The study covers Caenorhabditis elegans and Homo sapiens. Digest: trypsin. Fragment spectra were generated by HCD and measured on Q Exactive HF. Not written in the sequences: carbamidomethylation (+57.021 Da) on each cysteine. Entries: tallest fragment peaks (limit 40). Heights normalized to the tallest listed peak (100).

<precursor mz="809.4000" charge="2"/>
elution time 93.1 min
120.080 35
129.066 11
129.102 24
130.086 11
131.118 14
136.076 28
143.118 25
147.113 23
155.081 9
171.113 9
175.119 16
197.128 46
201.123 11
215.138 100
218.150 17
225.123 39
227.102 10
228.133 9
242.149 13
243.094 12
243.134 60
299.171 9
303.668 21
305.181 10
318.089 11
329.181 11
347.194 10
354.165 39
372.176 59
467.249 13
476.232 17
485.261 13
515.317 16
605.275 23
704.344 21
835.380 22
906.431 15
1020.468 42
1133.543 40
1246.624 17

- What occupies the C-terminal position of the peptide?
  Lysine, K.

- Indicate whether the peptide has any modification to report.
  None.

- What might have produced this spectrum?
    EIEIINAMVEEEAK	99%

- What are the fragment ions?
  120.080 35 [unknown]
129.066 11 [unknown]
129.102 24 [y1-H2O]
130.086 11 [y1-NH3]
131.118 14 [unknown]
136.076 28 [unknown]
143.118 25 [unknown]
147.113 23 [y1]
155.081 9 [unknown]
171.113 9 [unknown]
175.119 16 [unknown]
197.128 46 [unknown]
201.123 11 [y2-NH3]
215.138 100 [a2]
218.150 17 [y2]
225.123 39 [b2-H2O]
227.102 10 [unknown]
228.133 9 [int IN]
242.149 13 [unknown]
243.094 12 [unknown]
243.134 60 [b2]
299.171 9 [int INA]
303.668 21 [unknown]
305.181 10 [unknown]
318.089 11 [unknown]
329.181 11 [y3-H2O]
347.194 10 [y3]
354.165 39 [b3-H2O]
372.176 59 [b3]
467.249 13 [b4-H2O]
476.232 17 [y4]
485.261 13 [b4]
515.317 16 [unknown]
605.275 23 [y5]
704.344 21 [y6]
835.380 22 [y7]
906.431 15 [y8]
1020.468 42 [y9]
1133.543 40 [y10]
1246.624 17 [y11]

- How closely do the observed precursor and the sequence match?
  Calculation gives m/z 809.4056, hence an error of -7.0 ppm.